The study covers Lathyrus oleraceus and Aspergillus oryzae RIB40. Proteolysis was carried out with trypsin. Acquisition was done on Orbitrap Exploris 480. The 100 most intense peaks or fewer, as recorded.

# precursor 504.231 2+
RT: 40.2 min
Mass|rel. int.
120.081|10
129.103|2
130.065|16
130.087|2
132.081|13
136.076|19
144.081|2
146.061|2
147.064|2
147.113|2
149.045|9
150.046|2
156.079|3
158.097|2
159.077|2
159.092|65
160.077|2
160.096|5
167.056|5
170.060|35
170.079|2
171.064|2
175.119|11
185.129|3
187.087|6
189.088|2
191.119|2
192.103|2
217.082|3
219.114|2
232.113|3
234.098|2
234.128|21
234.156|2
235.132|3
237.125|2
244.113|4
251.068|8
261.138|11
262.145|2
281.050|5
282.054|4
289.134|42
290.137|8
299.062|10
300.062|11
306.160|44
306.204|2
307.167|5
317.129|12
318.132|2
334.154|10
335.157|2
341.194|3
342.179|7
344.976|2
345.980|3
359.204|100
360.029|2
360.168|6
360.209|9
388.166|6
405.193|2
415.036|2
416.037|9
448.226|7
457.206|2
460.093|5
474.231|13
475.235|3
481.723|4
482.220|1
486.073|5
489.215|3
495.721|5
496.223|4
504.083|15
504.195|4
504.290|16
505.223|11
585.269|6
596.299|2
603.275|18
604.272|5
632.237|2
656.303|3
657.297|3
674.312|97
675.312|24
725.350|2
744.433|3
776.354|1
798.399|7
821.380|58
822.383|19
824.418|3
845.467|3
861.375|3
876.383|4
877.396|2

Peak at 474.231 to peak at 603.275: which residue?
The residue mass of glutamate (E) is 129.043, which matches the gap of 129.044.

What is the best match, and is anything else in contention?
WFAEDPSR
Conf.: 99%
Other candidates: none close

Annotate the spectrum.
359.204  y3
674.312  y6
159.092  imm W
821.380  y7
306.160  a2
675.312  y6 iso1
822.383  y7 iso1
603.275  y5
474.231  y4
175.119  y1
334.154  b2
120.081  imm F
360.209  y3 iso1
342.179  y3-NH3
585.269  y5-H2O
160.096  imm W iso1
495.721  precursor-NH3++
496.223  precursor-NH3++ iso1
341.194  y3-H2O
656.303  y6-H2O
475.235  y4 iso1
191.119  int(FA-CO)
335.157  b2 iso1
219.114  int(FA)
457.206  y4-NH3
405.193  b3

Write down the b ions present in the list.
b2 and b3.

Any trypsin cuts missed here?
The peptide contains none.